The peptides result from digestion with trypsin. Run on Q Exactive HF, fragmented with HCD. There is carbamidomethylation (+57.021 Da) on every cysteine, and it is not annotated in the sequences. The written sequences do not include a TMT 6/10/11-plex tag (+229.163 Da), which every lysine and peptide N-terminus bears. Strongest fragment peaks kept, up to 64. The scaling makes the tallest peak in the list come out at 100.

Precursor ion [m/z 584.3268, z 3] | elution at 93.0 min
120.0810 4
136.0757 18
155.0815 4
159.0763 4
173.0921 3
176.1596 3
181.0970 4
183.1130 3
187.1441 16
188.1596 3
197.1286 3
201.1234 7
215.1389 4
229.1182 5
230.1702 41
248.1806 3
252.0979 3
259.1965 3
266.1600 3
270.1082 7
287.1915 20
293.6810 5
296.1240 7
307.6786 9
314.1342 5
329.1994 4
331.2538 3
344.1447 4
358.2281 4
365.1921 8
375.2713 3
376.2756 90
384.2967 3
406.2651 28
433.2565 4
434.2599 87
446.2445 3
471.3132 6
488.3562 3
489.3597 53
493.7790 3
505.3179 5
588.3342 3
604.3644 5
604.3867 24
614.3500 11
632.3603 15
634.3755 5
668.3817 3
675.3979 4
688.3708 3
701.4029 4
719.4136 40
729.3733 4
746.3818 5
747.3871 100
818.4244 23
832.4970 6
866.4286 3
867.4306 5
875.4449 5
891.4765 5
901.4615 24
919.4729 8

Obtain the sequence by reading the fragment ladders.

The precursor sits at m/z 584.3268 with charge 3+, so the neutral mass is 1749.959 Da.

y fragments, read from the C-terminus, starting with one water and one proton (19.018):
y1 376.2756: +357.2578 = K(+229.16)
y2 489.3597: +113.0841 = L/I
y3 604.3867: +115.0270 = D
y4 719.4136: +115.0269 = D
y5 832.4970: +113.0834 = L/I
From the end of the y ladder to the whole peptide (MH+): 918.47 = residues not identified by this step

b-ion ladder, read starting at the N-terminus, from a single proton (1.007):
b1 287.1915: +286.1842 = G with the terminal +229.16
b2 434.2599: +147.0684 = F
b4 632.3603: +198.1004 = a gap consistent with P + T
b5 747.3871: +115.0268 = D
b6 818.4244: +71.0373 = A
b7 919.4729: +101.0485 = T

Combined: GF[gap 198.1004]DATLDDLK. These steps give only the mass of each gap. L = Leu or Ile.

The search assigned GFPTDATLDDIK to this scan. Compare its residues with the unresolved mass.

198.1004 = PT (calculated 198.100)
Whole peptide: calculated 1749.955 Da, measured 1749.959.

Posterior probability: 99%
Peaks accounted for:
| m/z | ion |
|---|---|
| 120.0810 | Imm-F |
| 155.0815 | AT-H2O internal |
| 173.0921 | AT internal |
| 187.1441 | TL-CO internal |
| 197.1286 | TL-H2O internal |
| 201.1234 | LD-CO internal |
| 215.1389 | TL internal |
| 229.1182 | LD internal |
| 230.1702 | whole tag |
| 259.1965 | a1 |
| 287.1915 | b1 |
| 296.1240 | PTD-H2O internal |
| 314.1342 | PTD internal |
| 344.1447 | LDD internal |
| 376.2756 | y1 |
| 406.2651 | a2 |
| 434.2599 | b2 |
| 489.3597 | y2 |
| 604.3644 | a4 |
| 604.3867 | y3 |
| 614.3500 | b4-H2O |
| 632.3603 | b4 |
| 701.4029 | y4-H2O |
| 719.4136 | y4 |
| 729.3733 | b5-H2O |
| 747.3871 | b5 |
| 818.4244 | b6 |
| 832.4970 | y5 |
| 891.4765 | a7 |
| 901.4615 | b7-H2O |
| 919.4729 | b7 |